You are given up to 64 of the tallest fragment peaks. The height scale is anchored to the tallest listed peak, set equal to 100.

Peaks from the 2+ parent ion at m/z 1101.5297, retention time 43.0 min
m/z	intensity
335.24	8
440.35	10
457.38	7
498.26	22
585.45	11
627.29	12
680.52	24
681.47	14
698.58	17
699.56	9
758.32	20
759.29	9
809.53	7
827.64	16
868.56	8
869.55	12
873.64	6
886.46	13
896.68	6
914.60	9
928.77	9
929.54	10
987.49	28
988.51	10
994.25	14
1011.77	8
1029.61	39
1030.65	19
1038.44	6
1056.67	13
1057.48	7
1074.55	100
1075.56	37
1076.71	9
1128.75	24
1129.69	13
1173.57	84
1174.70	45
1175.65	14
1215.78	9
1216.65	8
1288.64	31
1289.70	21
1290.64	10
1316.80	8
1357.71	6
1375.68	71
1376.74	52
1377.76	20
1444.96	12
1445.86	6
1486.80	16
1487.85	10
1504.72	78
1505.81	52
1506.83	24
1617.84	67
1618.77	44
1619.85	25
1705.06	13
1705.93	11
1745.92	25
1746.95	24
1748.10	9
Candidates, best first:
1. SKIQKLESDVSTQMEYC[Carbamidomethyl]R, 99%
Modified residues: carbamidomethylation on C17; Theoretical neutral mass: 2201.0457 Da; Error: -0.4 ppm; Explained intensity: 86%; Cleavages seen: 14 of 17; Precursor neutral mass: 2201.045 Da; Order not fixed by the main ion series: S1-K2, I3-Q4, C17-R18
Marked peaks: y2 335.24 | b4-NH3 440.35 | b4 457.38 | y3 498.26 | b5 585.45 | y4 627.29 | b6-H2O 680.52 | b6 698.58 | b6 iso1 699.56 | y5 758.32 | y5 iso1 759.29 | b7 827.64 | y6-H2O 868.56 | y14^2 873.64 | y6 886.46 | b8-H2O 896.68 | b8 914.60 | y7 987.49 | y7 iso1 988.51 | y16^2 994.25 | b9 1029.61 | b9 iso1 1030.65 | y8 1074.55 | y8 iso1 1075.56 | b10 1128.75 | b10 iso1 1129.69 | y9 1173.57 | y9 iso1 1174.70 | b11 1215.78 | b11 iso1 1216.65 | y10 1288.64 | y10 iso1 1289.70 | b12 1316.80 | y11-H2O 1357.71 | y11 1375.68 | y11 iso1 1376.74 | b13 1444.96 | b13 iso1 1445.86 | y12-H2O 1486.80 | y12-H2O iso1 1487.85 | y12 1504.72 | y12 iso1 1505.81 | y13 1617.84 | y13 iso1 1618.77 | b15 1705.06 | b15 iso1 1705.93 | y14 1745.92 | y14 iso1 1746.95

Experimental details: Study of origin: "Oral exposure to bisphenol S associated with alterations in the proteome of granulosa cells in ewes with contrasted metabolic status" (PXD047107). Origin (species): Ovis aries. Sample conditions: strain: Ile-de-France; material: granulosa cells from preovulatory follicles; fraction: gel band 1. Protease: trypsin. The instrument was LTQ Orbitrap Velos. The fragment scans are low resolution (about ±0.5 m/z).